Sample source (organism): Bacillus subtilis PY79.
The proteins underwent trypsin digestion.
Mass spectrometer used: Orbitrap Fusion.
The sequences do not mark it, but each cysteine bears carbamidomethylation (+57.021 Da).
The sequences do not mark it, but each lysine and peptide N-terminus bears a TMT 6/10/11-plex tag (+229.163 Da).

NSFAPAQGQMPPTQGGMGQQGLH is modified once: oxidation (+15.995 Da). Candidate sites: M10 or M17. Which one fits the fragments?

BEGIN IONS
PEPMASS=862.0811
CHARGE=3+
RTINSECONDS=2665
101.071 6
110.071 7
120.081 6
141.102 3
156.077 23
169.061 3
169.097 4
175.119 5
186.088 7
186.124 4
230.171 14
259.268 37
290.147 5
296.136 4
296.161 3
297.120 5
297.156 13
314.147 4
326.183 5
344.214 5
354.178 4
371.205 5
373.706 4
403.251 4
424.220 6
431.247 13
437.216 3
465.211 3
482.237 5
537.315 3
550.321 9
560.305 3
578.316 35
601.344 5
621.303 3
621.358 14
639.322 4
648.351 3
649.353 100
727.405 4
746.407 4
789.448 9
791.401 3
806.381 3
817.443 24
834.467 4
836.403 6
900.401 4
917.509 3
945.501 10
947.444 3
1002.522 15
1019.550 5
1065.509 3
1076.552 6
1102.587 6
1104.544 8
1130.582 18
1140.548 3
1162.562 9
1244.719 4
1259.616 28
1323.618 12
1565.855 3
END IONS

The modified residue is M17: NSFAPAQGQMPPTQGGM[Oxidation]GQQGLH. The signal assigned to y9 at 900.401 and y13 at 1323.618 is compatible with M17 and not with M10.

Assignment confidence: 99%
Peak identities: 156.077 is y1 +H, 326.183 is y3 +GL, 639.322 is y6 +GQQ, 900.401 is y9 +GGM[Oxidation], 1323.618 is y13, 344.214 is b1 +N, 431.247 is b2 +S, 578.316 is b3 +F, 649.353 is b4 +A, 746.407 is b5 +P, 817.443 is b6 +A, 945.501 is b7 +Q, 1002.522 is b8 +G, 1130.582 is b9 +Q, 437.216 is y4-17, 836.403 is y9-64, 1065.509 is y11-64, 1162.562 is y12-64, 1259.616 is y13-64, 560.305 is b3-18, 403.251 is a2, 550.321 is a3, 621.358 is a4, 789.448 is a6, 917.509 is a7, 1102.587 is a9, 141.102 is int AP-28, 169.097 is int AP, 186.088 is int QG, 296.161 is int PPT, 297.156 is int PAQ, 314.147 is int QGQ, 354.178 is int PAQG, 424.220 is int PPTQ, 482.237 is int PAQGQ, 101.071 is imm. Q, 110.071 is imm. H, 120.081 is imm. F, 230.171 is cleaved tag